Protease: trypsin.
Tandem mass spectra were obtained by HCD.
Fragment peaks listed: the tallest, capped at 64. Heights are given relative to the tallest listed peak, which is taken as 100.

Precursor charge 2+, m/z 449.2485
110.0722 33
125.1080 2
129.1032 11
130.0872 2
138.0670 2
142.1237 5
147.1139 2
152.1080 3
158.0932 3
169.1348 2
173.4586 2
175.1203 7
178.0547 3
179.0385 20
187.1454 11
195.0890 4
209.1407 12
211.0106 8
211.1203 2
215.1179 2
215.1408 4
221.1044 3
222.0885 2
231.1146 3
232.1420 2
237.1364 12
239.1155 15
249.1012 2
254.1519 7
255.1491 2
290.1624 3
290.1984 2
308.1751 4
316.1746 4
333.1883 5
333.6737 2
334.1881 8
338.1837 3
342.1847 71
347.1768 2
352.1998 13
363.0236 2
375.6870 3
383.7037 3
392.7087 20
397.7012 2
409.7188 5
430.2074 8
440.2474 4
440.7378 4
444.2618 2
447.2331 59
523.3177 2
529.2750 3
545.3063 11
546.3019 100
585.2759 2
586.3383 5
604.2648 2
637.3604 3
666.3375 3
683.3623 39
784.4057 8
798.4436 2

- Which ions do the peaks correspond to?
  y1	175.12
y2	232.14
y3	333.19
y4	447.23
y5	546.30
y6	683.36
y6++	342.18
y7	784.41
y7++	392.71
b2	215.14
b3	352.20
y1-NH3	158.09
y2-NH3	215.12
y4-NH3	430.21
y5-NH3	529.28
y6-NH3	666.34
y6-NH3++	333.67
y7-H2O++	383.70
b3-H2O	334.19
a2	187.15
p-H2O++	440.25
p-NH3++	440.74
internal HV-CO	209.14
internal TH-CO	211.12
internal TH-H2O	221.10
internal HV	237.14
internal TH	239.12
internal THV	338.18
H immonium	110.07

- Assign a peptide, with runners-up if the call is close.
  LTHVNTGR (confidence 0.99)

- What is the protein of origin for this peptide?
  Stromal cell-derived factor 2 (SDF2, Q99470), residues 94 to 101.

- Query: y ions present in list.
  y1, y2, y3, y4, y5, y6 and y7.

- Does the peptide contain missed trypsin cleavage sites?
  No site was missed.